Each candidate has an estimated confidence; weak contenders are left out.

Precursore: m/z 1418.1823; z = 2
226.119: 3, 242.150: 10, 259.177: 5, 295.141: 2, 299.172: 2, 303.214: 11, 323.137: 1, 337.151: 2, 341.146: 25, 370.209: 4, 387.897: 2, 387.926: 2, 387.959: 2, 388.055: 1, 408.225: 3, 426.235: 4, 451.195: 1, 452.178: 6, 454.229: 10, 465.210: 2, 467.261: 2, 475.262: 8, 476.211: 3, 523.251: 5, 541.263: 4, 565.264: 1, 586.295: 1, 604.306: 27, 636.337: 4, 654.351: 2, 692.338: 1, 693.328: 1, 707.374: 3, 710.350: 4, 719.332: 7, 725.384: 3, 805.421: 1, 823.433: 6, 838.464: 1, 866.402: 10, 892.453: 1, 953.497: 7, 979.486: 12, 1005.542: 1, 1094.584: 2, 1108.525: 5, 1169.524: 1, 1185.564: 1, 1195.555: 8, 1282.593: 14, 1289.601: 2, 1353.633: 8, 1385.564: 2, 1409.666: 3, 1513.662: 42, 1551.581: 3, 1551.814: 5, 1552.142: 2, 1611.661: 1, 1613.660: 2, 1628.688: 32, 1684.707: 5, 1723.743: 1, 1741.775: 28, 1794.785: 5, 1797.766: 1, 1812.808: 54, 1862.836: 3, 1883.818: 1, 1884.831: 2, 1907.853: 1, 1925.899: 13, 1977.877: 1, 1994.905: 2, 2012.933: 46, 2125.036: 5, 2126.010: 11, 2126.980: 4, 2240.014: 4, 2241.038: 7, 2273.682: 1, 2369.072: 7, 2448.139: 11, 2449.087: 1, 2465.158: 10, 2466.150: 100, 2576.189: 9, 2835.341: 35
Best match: AGLQPGADISIALDC[+57.0215]ASSELFDEGDRK
Confidence: 0.99
Other contenders: none found
Modified residues: carbamidomethylation on C15
Formula: C119H191N33O45S
Calculated monoisotopic mass: 2834.3393 Da
Error: +3.8 ppm
Explained intensity: 82%
Neutral mass: 2834.350 Da
Order taken from the database: A1-L3, G6-A7, G24-D25, R26-K27
What each peak is: {"int QP": 226.119, "b3": 242.150, "int GLQ": 299.172, "y2": 303.214, "int PGAD": 341.146, "b4": 370.209, "int PGADI": 454.229, "b5": 467.261, "y4": 475.262, "int PGADIS": 541.263, "y5-H2O": 586.295, "y5": 604.306, "b8-H2O": 692.338, "b8-NH3": 693.328, "b8": 710.350, "y6": 719.332, "b9-H2O": 805.421, "b9": 823.433, "y7": 866.402, "b10-H2O": 892.453, "y8": 979.486, "b11-H2O": 1005.542, "b12": 1094.584, "y9": 1108.525, "y10": 1195.555, "y11": 1282.593, "y12": 1353.633, "p-NH3++": 1409.666, "y13": 1513.662, "y14-NH3": 1611.661, "y14": 1628.688, "y15": 1741.775, "y16-H2O": 1794.785, "y16": 1812.808, "y17": 1925.899, "y18-H2O": 1994.905, "y18": 2012.933, "y19": 2126.010, "y20": 2241.038, "y23-H2O": 2448.139, "y23": 2466.150, "y24-H2O": 2576.189, "p": 2835.341}

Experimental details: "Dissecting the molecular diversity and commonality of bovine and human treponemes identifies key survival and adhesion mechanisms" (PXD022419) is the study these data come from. Conditions of this sample: organism: Treponema phagedenis; material: cell pellet. The enzyme used for digestion was trypsin. Data acquired on Q Exactive.